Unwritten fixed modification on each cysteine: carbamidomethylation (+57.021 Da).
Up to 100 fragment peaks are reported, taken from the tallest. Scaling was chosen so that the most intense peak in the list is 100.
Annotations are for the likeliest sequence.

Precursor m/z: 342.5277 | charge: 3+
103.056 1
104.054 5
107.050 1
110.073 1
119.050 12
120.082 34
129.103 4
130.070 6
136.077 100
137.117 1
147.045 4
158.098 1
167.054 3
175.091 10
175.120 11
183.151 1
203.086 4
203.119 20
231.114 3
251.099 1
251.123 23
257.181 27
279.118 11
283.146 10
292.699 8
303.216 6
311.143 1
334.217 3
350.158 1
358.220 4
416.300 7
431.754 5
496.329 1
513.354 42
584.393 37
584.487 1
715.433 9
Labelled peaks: 104.05 is imm M | 120.08 is imm F | 136.08 is imm Y | 175.09 is int. MA-CO | 175.12 is y_1 | 203.09 is int. MA | 251.12 is int. FM-CO | 257.18 is y_4 2+ | 279.12 is int. FM | 283.15 is a_2 | 292.70 is y_5 2+ | 303.22 is y_2 | 311.14 is b_2 | 350.16 is int. FMA | 358.22 is y_6 2+ | 416.30 is y_3 | 431.75 is y_7 2+ | 496.33 is y_4-NH3 | 513.35 is y_4 | 584.39 is y_5 | 715.43 is y_6
Best candidate: YFMAPLKR - firm, 99%
Modified residues: none | Elemental formula: C49H76N12O10S | Share of listed intensity explained: 85% | Source protein: Guanine nucleotide exchange factor VAV3 (VAV3, Q9UKW4) | Location: 217-224 | Organism: Homo sapiens | Residues whose order the peaks leave open: none

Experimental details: The biological source of the sample is Homo sapiens. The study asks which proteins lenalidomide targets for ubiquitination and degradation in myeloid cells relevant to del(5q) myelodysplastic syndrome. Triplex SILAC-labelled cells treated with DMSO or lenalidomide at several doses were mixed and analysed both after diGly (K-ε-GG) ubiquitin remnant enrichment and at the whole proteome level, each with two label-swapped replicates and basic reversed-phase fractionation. Conditions of this sample: extract: whole proteome; method: triplex SILAC (light/medium/heavy), basic reversed-phase fractionation, Q Exactive; silac mix: light DMSO, medium lenalidomide 1 uM, heavy lenalidomide 10 uM; fraction: 19. enzyme=trypsin. Peptides were fragmented with HCD.